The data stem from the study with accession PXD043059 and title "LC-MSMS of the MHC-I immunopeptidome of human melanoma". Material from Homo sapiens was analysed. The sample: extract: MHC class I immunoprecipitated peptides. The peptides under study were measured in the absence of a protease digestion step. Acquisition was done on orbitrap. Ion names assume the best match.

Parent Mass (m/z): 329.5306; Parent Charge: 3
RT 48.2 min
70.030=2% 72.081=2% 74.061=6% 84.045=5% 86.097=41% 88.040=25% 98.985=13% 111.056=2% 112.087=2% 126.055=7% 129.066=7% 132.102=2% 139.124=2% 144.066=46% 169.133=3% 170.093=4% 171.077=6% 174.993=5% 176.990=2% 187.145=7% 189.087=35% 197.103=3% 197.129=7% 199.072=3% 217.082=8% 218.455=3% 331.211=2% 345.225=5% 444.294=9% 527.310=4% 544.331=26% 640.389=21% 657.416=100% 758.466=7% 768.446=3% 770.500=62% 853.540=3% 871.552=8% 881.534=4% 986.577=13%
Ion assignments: 132.102 y1; 345.225 y3; 444.294 y4; 657.416 y6; 770.500 y7; 871.552 y8; 217.082 b2; 640.389 y6-17; 853.540 y8-18; 199.072 b2-18; 88.040 a1; 189.087 a2; 986.577 prec; 72.081 imm V; 74.061 imm T; 86.097 imm L/I; 112.087 imm R-17
Peptide: DTIGRVGRL - 99%
Modifications: none; Chemical formula: C41H75N15O13; Precursor error: +3.1 ppm; Share of listed intensity explained: 67%; Backbone bonds with an ion: 6 of 8; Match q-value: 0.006; Protein: Oxysterol-binding protein-related protein 7 (OSBPL7, Q9BZF2); Protein positions: 261-269; Measured neutral mass: 985.570 Da